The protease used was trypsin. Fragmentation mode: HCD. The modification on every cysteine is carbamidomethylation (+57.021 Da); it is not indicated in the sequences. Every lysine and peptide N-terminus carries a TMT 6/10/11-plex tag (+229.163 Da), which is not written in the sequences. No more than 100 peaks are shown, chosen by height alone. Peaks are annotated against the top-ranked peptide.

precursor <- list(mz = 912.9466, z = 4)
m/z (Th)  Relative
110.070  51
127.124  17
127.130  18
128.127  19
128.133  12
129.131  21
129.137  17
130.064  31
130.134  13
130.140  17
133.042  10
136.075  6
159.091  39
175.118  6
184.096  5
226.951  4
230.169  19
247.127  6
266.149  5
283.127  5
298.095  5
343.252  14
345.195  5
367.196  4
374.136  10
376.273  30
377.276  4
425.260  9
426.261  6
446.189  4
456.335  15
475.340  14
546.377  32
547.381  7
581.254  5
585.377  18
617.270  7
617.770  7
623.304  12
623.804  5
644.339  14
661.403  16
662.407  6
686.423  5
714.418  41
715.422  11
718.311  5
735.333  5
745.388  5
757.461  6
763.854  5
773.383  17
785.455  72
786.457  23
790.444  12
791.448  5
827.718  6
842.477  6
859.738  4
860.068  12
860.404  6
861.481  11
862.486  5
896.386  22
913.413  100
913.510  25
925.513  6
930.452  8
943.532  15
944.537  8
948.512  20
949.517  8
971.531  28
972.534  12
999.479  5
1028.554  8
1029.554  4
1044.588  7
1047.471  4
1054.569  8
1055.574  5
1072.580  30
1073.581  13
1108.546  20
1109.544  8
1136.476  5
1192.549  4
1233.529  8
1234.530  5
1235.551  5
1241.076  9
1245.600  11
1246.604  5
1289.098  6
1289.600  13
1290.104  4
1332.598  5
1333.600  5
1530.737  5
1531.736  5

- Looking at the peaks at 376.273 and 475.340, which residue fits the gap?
  Gap: 99.067 | Match: valine (V) | Residue mass: 99.068

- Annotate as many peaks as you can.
  y_1 at 376.273, y_2 at 475.340, y_3 at 546.377, y_4 at 661.403, y_5 at 790.444, y_6 at 861.481, y_7 at 948.512, y_8 at 1108.546, y_9 at 1245.600, y_9²⁺ at 623.304, y_12 at 1530.737, y_15²⁺ at 930.452, y_22²⁺ at 1289.098, y_22³⁺ at 859.738, b_1 at 343.252, b_2 at 456.335, b_3 at 585.377, b_4 at 714.418, b_5 at 785.455, b_6 at 971.531, b_7 at 1072.580, b_7-H2O at 1054.569, a_4 at 686.423, a_5 at 757.461, a_6 at 943.532, a_7 at 1044.588, internal-PPA at 266.149, internal-HC at 298.095, internal-TPPA at 367.196, internal-PPAEGE at 581.254, imm. H at 110.070, imm. C(cam) at 133.042, imm. W at 159.091, intact tag at 230.169, reporter at 127.124, reporter at 127.130, reporter at 128.127, reporter at 128.133, reporter at 129.131, reporter at 129.137, reporter at 130.134, reporter at 130.140, y_1 M+1 at 377.276, y_3 M+1 at 547.381, y_9²⁺ M+1 at 623.804, y_4 M+1 at 662.407, b_4 M+1 at 715.422, b_5 M+1 at 786.457, y_5 M+1 at 791.448, y_22³⁺ M+1 at 860.068, y_22³⁺ M+2 at 860.404, y_6 M+1 at 862.486, a_6 M+1 at 944.537, y_7 M+1 at 949.517, b_6 M+1 at 972.534, b_7-H2O M+1 at 1055.574, b_7 M+1 at 1073.581, y_8 M+1 at 1109.544, y_9 M+1 at 1246.604, y_22²⁺ M+1 at 1289.600, y_22²⁺ M+2 at 1290.104, y_12 M+1 at 1531.736

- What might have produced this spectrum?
  LIEEAWTPPAEGEHSLEGEVHCSAEDAVK
Posterior probability: 99%

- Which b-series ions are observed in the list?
  b1, b2, b3, b4, b5, b6 and b7.